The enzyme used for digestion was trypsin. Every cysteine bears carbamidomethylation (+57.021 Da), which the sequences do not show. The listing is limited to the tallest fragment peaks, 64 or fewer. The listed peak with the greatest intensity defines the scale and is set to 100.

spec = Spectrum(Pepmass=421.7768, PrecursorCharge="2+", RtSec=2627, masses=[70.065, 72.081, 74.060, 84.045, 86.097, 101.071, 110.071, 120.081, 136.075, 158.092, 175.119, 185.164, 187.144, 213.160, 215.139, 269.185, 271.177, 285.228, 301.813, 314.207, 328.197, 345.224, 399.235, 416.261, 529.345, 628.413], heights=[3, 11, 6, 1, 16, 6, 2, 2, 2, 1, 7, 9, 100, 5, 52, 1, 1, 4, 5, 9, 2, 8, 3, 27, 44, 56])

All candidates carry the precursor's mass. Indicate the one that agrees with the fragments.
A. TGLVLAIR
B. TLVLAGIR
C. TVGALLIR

It's B: TLVLAGIR.

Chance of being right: 99%
Marked peaks: 187.144 (a2), 628.413 (y6), 215.139 (b2), 529.345 (y5), 416.261 (y4), 86.097 (imm(L/I)), 72.081 (imm(V)), 314.207 (b3), 185.164 (internal LV-CO), 345.224 (y3), 175.119 (y1), 74.060 (a1), 213.160 (internal LV), 399.235 (y4-NH3), 328.197 (y3-NH3), 158.092 (y1-NH3), 271.177 (y2-NH3)